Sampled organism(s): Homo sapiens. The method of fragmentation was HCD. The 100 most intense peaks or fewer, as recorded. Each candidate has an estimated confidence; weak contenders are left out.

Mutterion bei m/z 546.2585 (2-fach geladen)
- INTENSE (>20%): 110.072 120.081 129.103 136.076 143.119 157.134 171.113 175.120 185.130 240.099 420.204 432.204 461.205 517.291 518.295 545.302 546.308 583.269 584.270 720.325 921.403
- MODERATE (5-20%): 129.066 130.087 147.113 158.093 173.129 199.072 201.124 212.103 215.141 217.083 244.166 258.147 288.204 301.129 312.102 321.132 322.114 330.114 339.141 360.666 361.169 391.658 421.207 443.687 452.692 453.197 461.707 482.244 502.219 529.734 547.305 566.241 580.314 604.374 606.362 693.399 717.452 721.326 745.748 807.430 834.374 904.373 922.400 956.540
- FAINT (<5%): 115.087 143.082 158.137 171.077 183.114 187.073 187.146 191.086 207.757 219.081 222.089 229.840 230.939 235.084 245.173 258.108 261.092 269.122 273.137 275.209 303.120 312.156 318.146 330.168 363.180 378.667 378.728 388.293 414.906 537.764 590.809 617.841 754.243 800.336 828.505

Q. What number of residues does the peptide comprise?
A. Number of residues: 10.

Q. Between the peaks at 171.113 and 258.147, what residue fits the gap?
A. The interval measures 87.034 and matches serine (S), residue mass 87.032.

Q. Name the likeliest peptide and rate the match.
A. AVSNHYGGMR
Confidence: 99%

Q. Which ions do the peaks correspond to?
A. y(5) at 583.27, y(8) at 921.40, y(4) at 420.20, a(2) at 143.12, y(6) at 720.33, y(1) at 175.12, immonium H at 110.07, b(2) at 171.11, immonium Y at 136.08, y(5) iso1 at 584.27, y(8)++ at 461.21, y(8) iso1 at 922.40, y(8)-NH3++ at 452.69, y(8)-NH3 at 904.37, y(6)++ at 360.67, y(8)++ iso1 at 461.71, internal-SNH-H2O at 321.13, y(1)-NH3 at 158.09, b(3) at 258.15, y(7) at 834.37, y(6)++ iso1 at 361.17, internal-SNH at 339.14, y(8)-NH3++ iso1 at 453.20, internal-HY at 301.13, y(5)-NH3 at 566.24, y(4) iso1 at 421.21, y(6) iso1 at 721.33, internal-HY-CO at 273.14, y(3) at 363.18

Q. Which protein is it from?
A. Ubiquitin carboxyl-terminal hydrolase 11 (USP11, P51784), residues 876 to 885.